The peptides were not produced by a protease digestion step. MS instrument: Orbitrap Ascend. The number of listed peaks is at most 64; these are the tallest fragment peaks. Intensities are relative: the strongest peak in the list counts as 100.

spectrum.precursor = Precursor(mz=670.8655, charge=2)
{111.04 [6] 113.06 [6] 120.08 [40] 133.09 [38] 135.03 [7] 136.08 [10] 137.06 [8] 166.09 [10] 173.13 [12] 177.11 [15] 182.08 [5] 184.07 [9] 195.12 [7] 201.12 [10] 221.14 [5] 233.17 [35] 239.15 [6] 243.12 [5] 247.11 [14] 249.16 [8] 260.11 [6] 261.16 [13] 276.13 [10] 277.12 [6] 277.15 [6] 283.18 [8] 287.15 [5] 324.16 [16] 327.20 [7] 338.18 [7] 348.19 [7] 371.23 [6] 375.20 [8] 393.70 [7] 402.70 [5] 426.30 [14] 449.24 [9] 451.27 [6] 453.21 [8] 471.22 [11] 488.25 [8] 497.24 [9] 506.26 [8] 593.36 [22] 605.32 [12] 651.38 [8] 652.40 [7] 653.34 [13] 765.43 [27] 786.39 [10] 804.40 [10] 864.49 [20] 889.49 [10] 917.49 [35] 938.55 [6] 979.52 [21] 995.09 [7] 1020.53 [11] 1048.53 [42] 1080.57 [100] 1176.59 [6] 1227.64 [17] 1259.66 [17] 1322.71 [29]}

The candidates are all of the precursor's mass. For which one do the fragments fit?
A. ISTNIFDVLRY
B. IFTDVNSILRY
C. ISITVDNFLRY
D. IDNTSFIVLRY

B
Count the b and y ions that match: 5 for A, 10 for B, 5 for C and 4 for D.

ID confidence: 0.99
Peak assignments: 120.08 is Imm-F, 136.08 is Imm-Y, 182.08 is y1, 233.17 is a2, 261.16 is b2, 338.18 is y2, 451.27 is y3, 605.32 is y10-H2O++, 651.38 is y5, 765.43 is y6, 864.49 is y7, 979.52 is y8, 1080.57 is y9, 1227.64 is y10
Looks chimeric with: RPSTQFSLMQF, charge 2, m/z 671.34; its peaks: 166.09 is y1, 804.40 is b7, 917.49 is b8, 1048.53 is b9, 1176.59 is b10